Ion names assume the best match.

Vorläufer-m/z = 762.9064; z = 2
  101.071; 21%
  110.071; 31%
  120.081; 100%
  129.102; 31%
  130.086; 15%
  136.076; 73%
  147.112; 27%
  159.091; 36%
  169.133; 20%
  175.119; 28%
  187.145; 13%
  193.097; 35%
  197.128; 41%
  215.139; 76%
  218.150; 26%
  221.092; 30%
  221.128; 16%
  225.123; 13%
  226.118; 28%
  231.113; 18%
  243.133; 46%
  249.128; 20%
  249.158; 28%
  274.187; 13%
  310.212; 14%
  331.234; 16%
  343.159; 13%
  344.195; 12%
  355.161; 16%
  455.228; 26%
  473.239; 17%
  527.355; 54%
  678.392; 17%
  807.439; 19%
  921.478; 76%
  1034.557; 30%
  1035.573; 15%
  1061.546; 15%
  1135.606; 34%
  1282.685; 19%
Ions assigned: 175.12 [y1 +R], 274.19 [y2 +V], 678.39 [y5 +QYI], 807.44 [y6 +E], 921.48 [y7 +N], 1034.56 [y8 +I], 1135.61 [y9 +T], 1282.69 [y10 +F], 243.13 [b2 +EL], 225.12 [b2-H2O], 473.24 [b4-H2O], 215.14 [a2], 101.07 [imm Q], 120.08 [imm F], 136.08 [imm Y]
Leading candidate: ELFTINEQYIVR
Estimated confidence: almost certain
Modified residues: none; Molecular formula: C70H109N17O21; Precursor error: -0.1 ppm; Explained intensity: 49%; Cleavages seen: 8 of 11; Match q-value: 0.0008

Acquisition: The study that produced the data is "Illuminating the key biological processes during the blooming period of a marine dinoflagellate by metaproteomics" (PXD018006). Taxon: Prorocentrum donghaiense. Proteolysis was carried out with trypsin. MS2 spectra: HCD, acquired on Q Exactive HF.